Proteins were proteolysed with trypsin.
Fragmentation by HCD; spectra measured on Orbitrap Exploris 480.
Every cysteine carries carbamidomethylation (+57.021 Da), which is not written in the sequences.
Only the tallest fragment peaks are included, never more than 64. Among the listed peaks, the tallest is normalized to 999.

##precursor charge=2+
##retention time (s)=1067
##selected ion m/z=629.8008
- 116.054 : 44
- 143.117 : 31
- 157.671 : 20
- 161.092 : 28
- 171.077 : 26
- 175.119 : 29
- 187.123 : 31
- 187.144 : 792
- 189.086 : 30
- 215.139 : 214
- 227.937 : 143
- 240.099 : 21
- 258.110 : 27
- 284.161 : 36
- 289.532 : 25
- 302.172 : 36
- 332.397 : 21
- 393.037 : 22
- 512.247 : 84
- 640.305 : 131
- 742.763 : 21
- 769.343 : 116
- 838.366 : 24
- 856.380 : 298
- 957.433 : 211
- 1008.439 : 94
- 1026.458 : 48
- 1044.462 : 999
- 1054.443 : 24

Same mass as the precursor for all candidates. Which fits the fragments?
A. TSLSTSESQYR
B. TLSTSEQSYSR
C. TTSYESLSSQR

Choose B, TLSTSEQSYSR. Number of matched b and y ions: 5 for A, 9 for B and 1 for C.

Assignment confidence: very high, 99%
Peak assignments:
1044.46: y9
187.14: a2
856.38: y7
215.14: b2
957.43: y8
640.31: y5
769.34: y6
512.25: y4
1026.46: y9-H2O
284.16: b3-H2O
302.17: b3
189.09: int ST
175.12: y1
161.09: int ST-CO
258.11: int EQ
171.08: int ST-H2O
838.37: y7-H2O
240.10: int EQ-H2O